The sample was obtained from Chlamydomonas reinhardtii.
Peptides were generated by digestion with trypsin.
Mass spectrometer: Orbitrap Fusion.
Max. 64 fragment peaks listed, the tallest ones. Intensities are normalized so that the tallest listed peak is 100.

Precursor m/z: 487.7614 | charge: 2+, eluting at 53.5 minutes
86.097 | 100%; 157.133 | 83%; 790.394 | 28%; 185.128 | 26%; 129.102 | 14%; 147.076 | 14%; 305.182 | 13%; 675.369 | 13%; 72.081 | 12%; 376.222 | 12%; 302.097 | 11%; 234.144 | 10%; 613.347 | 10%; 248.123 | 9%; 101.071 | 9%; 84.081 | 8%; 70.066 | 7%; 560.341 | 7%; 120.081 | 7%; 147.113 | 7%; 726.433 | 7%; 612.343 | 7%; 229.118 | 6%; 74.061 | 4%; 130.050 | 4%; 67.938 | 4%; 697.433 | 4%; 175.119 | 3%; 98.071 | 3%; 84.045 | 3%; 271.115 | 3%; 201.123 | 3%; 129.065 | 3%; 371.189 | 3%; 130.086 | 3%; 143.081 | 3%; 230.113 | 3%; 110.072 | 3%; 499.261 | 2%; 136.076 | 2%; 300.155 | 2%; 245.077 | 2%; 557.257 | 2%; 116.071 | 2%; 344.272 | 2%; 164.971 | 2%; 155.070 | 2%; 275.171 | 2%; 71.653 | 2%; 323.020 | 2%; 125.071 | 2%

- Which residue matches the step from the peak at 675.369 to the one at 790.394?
  The peaks are 115.025 apart, matching aspartate (D) with residue mass 115.027.

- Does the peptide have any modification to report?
  None to report.

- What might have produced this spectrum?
  1. ALDDALAASK | high, 99%

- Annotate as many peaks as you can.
  86.097 (L/I immonium), 157.133 (a2), 790.394 (y8), 185.128 (b2), 129.102 (y1-18), 305.182 (y3), 675.369 (y7), 376.222 (y4), 302.097 (internal DDA), 234.144 (y2), 84.081 (K-17 immonium), 560.341 (y6), 147.113 (y1), 229.118 (internal LD), 201.123 (internal LD-28), 371.189 (internal DALA), 130.086 (y1-17), 143.081 (internal AA), 230.113 (internal AAS), 300.155 (b3)

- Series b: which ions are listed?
  b2 and b3.